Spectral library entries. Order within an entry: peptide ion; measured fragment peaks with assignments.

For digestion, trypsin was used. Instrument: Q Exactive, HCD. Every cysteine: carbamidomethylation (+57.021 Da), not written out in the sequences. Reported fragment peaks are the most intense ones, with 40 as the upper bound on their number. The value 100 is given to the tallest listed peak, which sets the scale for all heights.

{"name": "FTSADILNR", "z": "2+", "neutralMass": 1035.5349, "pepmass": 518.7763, "peaks": [[72.082, 23], [74.061, 5, "Imm-T"], [84.045, 5], [84.082, 9], [86.097, 57, "Imm-L/I"], [87.056, 5, "Imm-N"], [96.873, 5], [101.072, 7], [102.055, 5], [117.066, 7], [120.081, 100, "Imm-F"], [129.102, 12], [130.086, 5], [131.082, 5], [136.076, 9], [143.118, 6], [147.113, 7], [170.093, 5], [171.077, 5], [171.112, 5], [175.119, 13, "y1"], [176.107, 39], [188.103, 11], [204.135, 6], [221.129, 56, "a2"], [231.113, 18, "b2-H2O"], [249.123, 23, "b2"], [289.161, 6, "y2"], [318.145, 10, "b3-H2O"], [351.203, 7, "y6^2+"], [402.247, 12, "y3"], [427.229, 7], [515.330, 19, "y4"], [522.273, 6], [630.358, 22, "y5"], [701.394, 17, "y6"], [788.426, 82, "y7"], [821.441, 9], [834.448, 10], [889.473, 16, "y8"]]}
ID confidence: 0.99

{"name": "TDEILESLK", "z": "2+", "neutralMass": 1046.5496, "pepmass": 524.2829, "peaks": [[74.061, 40, "a1"], [84.045, 7, "Imm-E-H2O"], [86.097, 15, "Imm-L/I"], [96.874, 8], [102.055, 7, "Imm-E"], [129.066, 13], [129.103, 7, "y1-H2O"], [130.086, 5, "y1-NH3"], [145.097, 10], [147.113, 14, "y1"], [171.076, 36], [173.056, 8], [189.087, 50, "a2"], [197.128, 4], [199.072, 10, "b2-H2O"], [215.139, 6, "EI-CO internal"], [217.082, 100, "b2"], [243.134, 9, "EI internal"], [245.077, 10, "DE internal"], [260.197, 7, "y2"], [312.155, 4, "LES-H2O internal"], [328.114, 13, "b3-H2O"], [330.164, 5, "LES internal"], [346.124, 44, "b3"], [347.229, 28, "y3"], [395.192, 5], [413.203, 8], [425.239, 5], [431.214, 3, "a4"], [441.198, 5, "b4-H2O"], [443.250, 3, "ILES internal"], [458.262, 8, "y4-H2O"], [459.208, 8, "b4"], [476.271, 27, "y4"], [572.291, 4, "b5"], [589.355, 70, "y5"], [702.439, 41, "y6"], [813.470, 10, "y7-H2O"], [831.481, 67, "y7"], [946.510, 25, "y8"]]}
ID confidence: 0.99

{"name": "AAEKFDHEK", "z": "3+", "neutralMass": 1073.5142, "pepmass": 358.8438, "peaks": [[84.045, 14, "Imm-E-H2O"], [84.082, 39, "Imm-K-NH3"], [86.097, 29], [101.071, 12], [102.056, 9, "Imm-E"], [115.087, 65, "a2"], [129.102, 100, "y1-H2O"], [130.086, 10, "y1-NH3"], [143.082, 29, "b2"], [147.113, 20, "y1"], [155.082, 11], [173.092, 9], [175.119, 21], [182.093, 8], [197.129, 7], [226.155, 14], [232.141, 15], [240.134, 9], [244.165, 6], [290.494, 19], [303.178, 23], [311.826, 11], [322.662, 11], [349.190, 16], [349.683, 47], [350.717, 15], [354.662, 16], [386.710, 7], [402.205, 10, "y6^2+"], [413.216, 9, "y3"], [418.204, 28], [457.722, 14, "y7-H2O^2+"], [467.234, 9], [502.245, 13, "y8^2+"], [517.272, 17], [580.320, 8], [644.319, 22], [675.310, 14, "y5"], [708.316, 18], [803.402, 7, "y6"]]}
ID confidence: 0.90

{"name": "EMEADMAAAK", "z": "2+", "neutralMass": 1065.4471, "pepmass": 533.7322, "peaks": [[84.045, 21, "Imm-E-H2O"], [86.097, 49], [89.071, 23], [102.055, 66, "a1"], [110.072, 21], [120.081, 65], [129.102, 38, "y1-H2O"], [147.113, 42, "y1"], [167.082, 91], [175.120, 30], [183.077, 23], [185.092, 42], [191.118, 46], [200.103, 35], [215.085, 37], [218.150, 28, "y2"], [219.113, 52], [233.096, 53, "a2"], [243.080, 46, "b2-H2O"], [265.118, 100], [289.187, 29, "y3"], [290.150, 45], [293.113, 77], [360.227, 27, "y4"], [372.123, 32, "b3-H2O"], [376.194, 27], [387.218, 22], [474.280, 28], [491.270, 29, "y5"], [548.242, 23], [589.307, 28], [606.292, 60, "y6"], [660.343, 71], [677.328, 67, "y7"], [678.315, 20], [773.427, 45], [776.352, 21], [806.374, 67, "y8"], [847.394, 24], [866.425, 26]]}
ID confidence: 0.99